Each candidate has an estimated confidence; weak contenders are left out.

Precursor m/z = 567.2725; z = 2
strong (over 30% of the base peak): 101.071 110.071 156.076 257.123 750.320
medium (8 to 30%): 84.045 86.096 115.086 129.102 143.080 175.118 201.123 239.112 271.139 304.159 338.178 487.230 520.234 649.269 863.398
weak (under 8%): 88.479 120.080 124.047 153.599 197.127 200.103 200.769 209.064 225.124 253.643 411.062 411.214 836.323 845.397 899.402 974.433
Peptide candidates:
1. AAQLTESEER | high
Modified residues: none
Elemental formula: C45H76N14O20
Calculated mass: 1132.5360 Da
Error: -4.9 ppm
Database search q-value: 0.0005
Observed mass: 1132.530 Da
Order not fixed by the main ion series: S7-E8
Peak assignments: 175.118: y1 +R, 304.159: y2 +E, 520.234: y4 +SE, 649.269: y5 +E, 750.320: y6 +T, 863.398: y7 +L, 143.080: b2 +AA, 271.139: b3 +Q, 845.397: y7-H2O, 974.433: y8-NH3, 487.230: y8-H2O++, 115.086: a2, 84.045: E-H2O immonium, 86.096: L/I immonium, 101.071: Q immonium

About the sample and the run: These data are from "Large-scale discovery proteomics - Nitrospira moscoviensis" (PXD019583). Derived from Nitrospira moscoviensis. The sample: run type: fraction series; strain: M-1; genome: NZ_CP011801.1; material: cells; medium: NOB mineral salts medium with nitrite; setting: membrane bioreactor, steady state; extract: soluble protein fraction, high pH reversed-phase fractionated; fraction: high pH fraction 1. Protease for the digest: trypsin. Instrument | Q Exactive.